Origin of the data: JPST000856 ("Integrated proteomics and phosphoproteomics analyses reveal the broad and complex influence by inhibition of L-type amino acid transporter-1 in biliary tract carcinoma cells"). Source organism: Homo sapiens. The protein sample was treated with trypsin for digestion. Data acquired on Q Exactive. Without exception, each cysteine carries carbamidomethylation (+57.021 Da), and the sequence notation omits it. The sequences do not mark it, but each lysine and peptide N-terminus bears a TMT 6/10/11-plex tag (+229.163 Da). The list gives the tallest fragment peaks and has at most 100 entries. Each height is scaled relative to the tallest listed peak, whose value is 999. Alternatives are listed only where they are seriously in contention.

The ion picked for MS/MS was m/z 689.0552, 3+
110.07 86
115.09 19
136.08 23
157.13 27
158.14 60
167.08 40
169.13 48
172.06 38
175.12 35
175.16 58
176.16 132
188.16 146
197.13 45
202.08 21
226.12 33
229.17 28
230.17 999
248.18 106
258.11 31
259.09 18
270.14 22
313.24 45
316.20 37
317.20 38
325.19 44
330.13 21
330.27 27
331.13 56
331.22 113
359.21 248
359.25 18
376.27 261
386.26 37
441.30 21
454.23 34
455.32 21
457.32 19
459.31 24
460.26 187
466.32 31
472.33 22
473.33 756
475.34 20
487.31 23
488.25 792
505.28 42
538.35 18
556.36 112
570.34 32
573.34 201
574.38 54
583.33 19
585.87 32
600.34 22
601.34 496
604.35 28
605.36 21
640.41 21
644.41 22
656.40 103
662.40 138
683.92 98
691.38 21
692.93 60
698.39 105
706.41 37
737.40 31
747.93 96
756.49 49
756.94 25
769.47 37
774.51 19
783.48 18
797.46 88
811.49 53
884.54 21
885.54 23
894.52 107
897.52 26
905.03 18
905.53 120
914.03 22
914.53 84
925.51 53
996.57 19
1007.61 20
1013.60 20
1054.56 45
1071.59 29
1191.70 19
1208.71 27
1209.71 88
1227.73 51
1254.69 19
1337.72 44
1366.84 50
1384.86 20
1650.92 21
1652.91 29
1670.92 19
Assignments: 376.27 = y1+; 473.33 = y2+; 359.21 = b1+; 488.25 = b2+; 601.34 = b3+; 698.39 = b4+; 797.46 = b5+; 925.51 = b6+; 1054.56 = b7+; 706.41 = b8++; 359.25 = y1-NH3+; 455.32 = y2-H2O+; 556.36 = y3-H3PO4+; 457.32 = y4-H3PO4++; 585.87 = y6-H3PO4++; 1366.84 = y8-H3PO4+; 683.92 = y8-H3PO4++; 583.33 = b3-H2O+; 747.93 = b9-H3PO4++; 331.22 = a1+; 460.26 = a2+; 573.34 = a3+; 769.47 = a5+; 897.52 = a6+; 656.40 = prec-H3PO4+++; 169.13 = int PV-CO; 197.13 = int PV; 258.11 = int QE; 325.19 = int PVQ; 454.23 = int PVQE; 459.31 = int EK-CO; 487.31 = int EK; 811.49 = int PVQEK; 230.17 = tag ion
Peptide candidates: {"EEIPVQEKT[Phospho]PK": "99%"}
Chemical formula: C81[13C]12H157N17[15N]3O29P
Theoretical neutral mass: 2064.1477 Da
Precursor mass error: -1.9 ppm
Bond coverage: 10 of 10
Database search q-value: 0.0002
Protein: RAD51-associated protein 1 (RAD51AP1, Q96B01)